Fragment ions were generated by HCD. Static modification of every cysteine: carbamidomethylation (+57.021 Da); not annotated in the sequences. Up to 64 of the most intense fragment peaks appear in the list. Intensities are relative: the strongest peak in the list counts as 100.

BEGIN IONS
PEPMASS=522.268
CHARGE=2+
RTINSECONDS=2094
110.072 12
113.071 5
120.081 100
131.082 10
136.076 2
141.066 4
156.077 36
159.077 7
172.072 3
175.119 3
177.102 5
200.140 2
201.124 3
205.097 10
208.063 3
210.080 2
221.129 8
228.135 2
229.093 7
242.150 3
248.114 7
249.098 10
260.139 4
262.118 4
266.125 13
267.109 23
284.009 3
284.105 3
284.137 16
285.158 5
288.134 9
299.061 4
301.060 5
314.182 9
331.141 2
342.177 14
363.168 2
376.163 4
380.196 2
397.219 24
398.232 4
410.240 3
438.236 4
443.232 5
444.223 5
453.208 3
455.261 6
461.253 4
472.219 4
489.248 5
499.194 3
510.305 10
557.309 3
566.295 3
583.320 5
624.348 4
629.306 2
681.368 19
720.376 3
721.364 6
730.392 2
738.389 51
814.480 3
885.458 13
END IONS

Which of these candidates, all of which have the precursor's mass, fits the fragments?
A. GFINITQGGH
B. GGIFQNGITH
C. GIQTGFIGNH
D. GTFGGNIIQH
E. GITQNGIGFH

D fits best. Matched b and y fragment ions: 2 for A, 2 for B, 1 for C, 11 for D and 1 for E.

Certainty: 0.99
Marked peaks: {"110.072": "imm H", "120.081": "imm F", "131.082": "a2+", "141.066": "b2-H2O+", "156.077": "y1+", "159.077": "b2+", "172.072": "int(GN)", "177.102": "int(FG-CO)", "200.140": "int(NI-CO)", "205.097": "int(FG)", "228.135": "int(NI)", "229.093": "int(GGN)", "242.150": "int(IQ)", "262.118": "int(FGG)", "266.125": "y2-H2O+", "267.109": "y2-NH3+", "284.137": "y2+", "285.158": "int(GNI)", "288.134": "b3-H2O+", "342.177": "int(GGNI)", "363.168": "b4+", "376.163": "int(FGGN)", "380.196": "y3-NH3+", "397.219": "y3+", "443.232": "y8++", "510.305": "y4+", "624.348": "y5+", "629.306": "b7-H2O+", "681.368": "y6+", "721.364": "y7-NH3+", "738.389": "y7+", "885.458": "y8+"}